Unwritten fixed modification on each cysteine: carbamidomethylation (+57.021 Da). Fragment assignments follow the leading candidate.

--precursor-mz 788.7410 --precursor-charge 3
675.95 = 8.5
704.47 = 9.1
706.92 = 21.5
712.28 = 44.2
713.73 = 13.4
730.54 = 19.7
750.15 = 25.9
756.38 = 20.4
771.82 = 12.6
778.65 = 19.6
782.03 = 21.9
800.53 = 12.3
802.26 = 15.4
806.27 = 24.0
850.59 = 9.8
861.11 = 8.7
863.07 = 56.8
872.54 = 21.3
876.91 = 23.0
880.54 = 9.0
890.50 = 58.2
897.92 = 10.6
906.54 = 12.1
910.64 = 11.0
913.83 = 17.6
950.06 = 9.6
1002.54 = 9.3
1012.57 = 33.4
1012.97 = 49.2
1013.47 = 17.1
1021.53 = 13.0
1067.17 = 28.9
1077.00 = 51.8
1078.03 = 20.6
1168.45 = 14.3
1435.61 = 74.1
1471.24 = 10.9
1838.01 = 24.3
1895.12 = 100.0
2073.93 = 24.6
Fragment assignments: 1168.45 y(9) | 706.92 y(11) 2+ +MI | 756.38 y(12) 2+ +V | 806.27 y(13) 2+ +V | 863.07 y(14) 2+ +N | 1838.01 y(15) +I | 1895.12 y(16) +G | 1012.97 y(17) 2+ +E | 1077.00 y(18) 2+ +Q | 910.64 y(15)-H2O 2+
Best hit: IVQEGINVVMIDMKDEFVER [good, 90%]
Modifications: none
Elemental formula: C103H170N26O33S2
Calculated monoisotopic mass: 2363.1865 Da
Explained intensity: 38%
Backbone bonds with an ion: 9 of 19
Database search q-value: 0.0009
Precursor neutral mass: 2363.201 Da
Residues whose order the peaks leave open: I1-V2, M10-I11, D12-R20

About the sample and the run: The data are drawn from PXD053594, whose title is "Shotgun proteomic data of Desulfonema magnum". The sample comes from Desulfonema magnum str. Montpellier. The sample: material: cells; medium: 4-hydroxybenzoate; extract: whole-cell lysate, in-solution tryptic digest (shotgun). Digestion was done with trypsin. The peptides were measured on Bruker Daltonics amaZon series. Fragment m/z values are accurate only to about 0.5.